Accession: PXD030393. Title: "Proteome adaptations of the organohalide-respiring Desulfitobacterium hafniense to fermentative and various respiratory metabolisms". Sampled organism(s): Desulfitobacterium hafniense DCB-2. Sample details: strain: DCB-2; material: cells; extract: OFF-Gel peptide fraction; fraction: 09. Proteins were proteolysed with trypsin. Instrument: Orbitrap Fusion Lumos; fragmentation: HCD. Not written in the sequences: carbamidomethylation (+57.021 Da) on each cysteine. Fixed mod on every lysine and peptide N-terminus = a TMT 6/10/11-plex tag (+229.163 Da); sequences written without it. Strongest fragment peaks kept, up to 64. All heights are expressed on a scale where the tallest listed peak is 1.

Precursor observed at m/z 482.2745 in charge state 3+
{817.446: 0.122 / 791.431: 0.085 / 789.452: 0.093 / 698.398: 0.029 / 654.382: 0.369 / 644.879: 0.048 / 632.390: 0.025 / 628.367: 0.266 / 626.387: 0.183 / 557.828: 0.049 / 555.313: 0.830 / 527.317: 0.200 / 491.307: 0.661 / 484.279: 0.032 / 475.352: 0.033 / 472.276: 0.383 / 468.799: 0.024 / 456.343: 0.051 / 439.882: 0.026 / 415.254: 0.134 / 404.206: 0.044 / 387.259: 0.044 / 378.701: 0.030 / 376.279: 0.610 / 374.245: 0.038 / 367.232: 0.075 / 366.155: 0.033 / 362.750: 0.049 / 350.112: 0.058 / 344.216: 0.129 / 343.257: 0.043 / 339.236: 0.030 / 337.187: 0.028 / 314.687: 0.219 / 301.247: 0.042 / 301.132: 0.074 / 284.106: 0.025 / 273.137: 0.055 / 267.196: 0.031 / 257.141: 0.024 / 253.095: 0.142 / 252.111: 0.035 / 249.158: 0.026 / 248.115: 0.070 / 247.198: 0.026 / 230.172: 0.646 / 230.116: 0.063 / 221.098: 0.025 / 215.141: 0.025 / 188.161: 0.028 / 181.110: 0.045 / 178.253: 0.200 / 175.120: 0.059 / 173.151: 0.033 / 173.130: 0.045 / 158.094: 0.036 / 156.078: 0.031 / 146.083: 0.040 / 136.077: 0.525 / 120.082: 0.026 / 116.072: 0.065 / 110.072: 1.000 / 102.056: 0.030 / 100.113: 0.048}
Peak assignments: y(1)+ +K = 376.279, y(2)+ +D = 491.307, b(5)+ = 791.431, b(4)-CH4SO+ = 628.367, imm Y = 136.077, whole tag = 230.172
Plausible peptides:
* MM[Oxidation]LAVYDK (confidence 0.55)
* M[Oxidation]MLAVYDK (confidence 0.30)
The peaks do not settle the modification site.
Source protein: FAD linked oxidase domain protein (Dhaf_0708, B8FVY6)
Protein positions: 222-229
Taxon: Desulfitobacterium hafniense
Neutral mass: 1443.802 Da